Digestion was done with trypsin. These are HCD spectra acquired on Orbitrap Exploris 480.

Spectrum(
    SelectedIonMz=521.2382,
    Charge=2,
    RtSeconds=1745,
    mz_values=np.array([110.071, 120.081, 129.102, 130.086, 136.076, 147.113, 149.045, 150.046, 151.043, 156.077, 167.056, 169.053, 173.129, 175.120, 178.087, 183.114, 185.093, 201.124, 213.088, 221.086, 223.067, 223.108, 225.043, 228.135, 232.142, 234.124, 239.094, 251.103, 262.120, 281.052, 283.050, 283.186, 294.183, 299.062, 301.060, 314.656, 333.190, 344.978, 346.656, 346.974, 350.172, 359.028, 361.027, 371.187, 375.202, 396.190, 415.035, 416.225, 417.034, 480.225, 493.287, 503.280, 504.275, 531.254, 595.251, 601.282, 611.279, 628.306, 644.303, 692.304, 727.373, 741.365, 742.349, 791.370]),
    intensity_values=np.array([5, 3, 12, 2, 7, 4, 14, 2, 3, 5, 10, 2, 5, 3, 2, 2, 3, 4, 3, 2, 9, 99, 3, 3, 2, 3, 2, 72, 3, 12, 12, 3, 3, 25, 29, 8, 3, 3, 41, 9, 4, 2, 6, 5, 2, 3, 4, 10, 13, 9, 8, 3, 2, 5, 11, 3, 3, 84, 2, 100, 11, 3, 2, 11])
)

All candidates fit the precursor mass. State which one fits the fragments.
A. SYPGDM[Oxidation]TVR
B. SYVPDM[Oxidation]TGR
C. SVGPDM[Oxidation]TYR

Chosen: B (SYVPDM[Oxidation]TGR).

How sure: very strong
Fragment annotation: y1 +R = 175.120 | y2 +G = 232.142 | y3 +T = 333.190 | y4 +M[Oxidation] = 480.225 | y5 +D = 595.251 | y6 +P = 692.304 | y6 2+ = 346.656 | y7 +V = 791.370 | y7 2+ = 396.190 | b2 +SY = 251.103 | b3 +V = 350.172 | y4-CH4SO = 416.225 | y5-CH4SO = 531.254 | y6-CH4SO = 628.306 | y6-CH4SO 2+ = 314.656 | y7-CH4SO = 727.373 | a2 = 223.108 | int(PD-CO) = 185.093 | int(PD) = 213.088 | imm(Y) = 136.076